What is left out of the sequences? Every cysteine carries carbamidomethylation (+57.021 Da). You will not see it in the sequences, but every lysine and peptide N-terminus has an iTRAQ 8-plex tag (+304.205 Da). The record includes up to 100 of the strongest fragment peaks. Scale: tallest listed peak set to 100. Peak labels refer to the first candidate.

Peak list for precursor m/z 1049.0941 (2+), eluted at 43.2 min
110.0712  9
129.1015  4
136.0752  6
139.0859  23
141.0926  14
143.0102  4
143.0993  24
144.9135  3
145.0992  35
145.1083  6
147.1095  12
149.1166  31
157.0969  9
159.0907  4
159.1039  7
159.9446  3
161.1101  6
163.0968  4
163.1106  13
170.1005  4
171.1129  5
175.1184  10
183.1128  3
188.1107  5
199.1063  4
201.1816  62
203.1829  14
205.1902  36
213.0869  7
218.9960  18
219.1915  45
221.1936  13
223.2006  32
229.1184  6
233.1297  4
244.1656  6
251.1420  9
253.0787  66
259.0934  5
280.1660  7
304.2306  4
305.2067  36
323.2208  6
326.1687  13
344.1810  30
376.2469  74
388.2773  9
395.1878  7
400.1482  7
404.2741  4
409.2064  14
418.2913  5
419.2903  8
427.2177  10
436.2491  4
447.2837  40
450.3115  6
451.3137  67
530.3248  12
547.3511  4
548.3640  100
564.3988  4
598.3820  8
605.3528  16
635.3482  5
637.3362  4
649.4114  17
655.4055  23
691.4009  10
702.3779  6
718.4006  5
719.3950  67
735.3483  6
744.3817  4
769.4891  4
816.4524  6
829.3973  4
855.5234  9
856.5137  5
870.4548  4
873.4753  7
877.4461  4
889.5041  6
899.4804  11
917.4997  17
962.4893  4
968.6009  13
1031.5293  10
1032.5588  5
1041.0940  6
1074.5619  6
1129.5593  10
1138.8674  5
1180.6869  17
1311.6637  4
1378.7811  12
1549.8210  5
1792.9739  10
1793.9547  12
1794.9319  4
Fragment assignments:
- 326.17: int. PDL
- 376.25: b1+
- 419.29: a2+
- 427.22: int. TPDL
- 447.28: b2+
- 451.31: y1+
- 530.32: b3-H2O+
- 598.38: y2+
- 605.35: b4+
- 655.41: y3+
- 691.40: a5+
- 702.38: b5-NH3+
- 719.40: b5+
- 816.45: b6+
- 855.52: y5+
- 889.50: a7+
- 899.48: b7-H2O+
- 917.50: b7+
- 968.60: y6+
- 1129.56: b9+
- 1180.69: y8+
- 1311.66: b11-H2O+
- 1378.78: y10+
Ranking:
1. AATGNPTPDLSLGFK	0.99
Modifications: only the fixed ones
Molecular formula: C80[13C]14H153N23[15N]2O28
Theoretical neutral mass: 2096.1727 Da
Precursor error: +0.4 ppm
Bond coverage: 11 of 14
Specificity: one end was not made by the enzyme

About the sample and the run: Organism of origin: Penaeus vannamei. Experimental condition: material: hepatopancreas; treatment: white spot syndrome virus infection; time: 12 h post infection. Protease used: trypsin. Acquisition instrument: Q Exactive HF.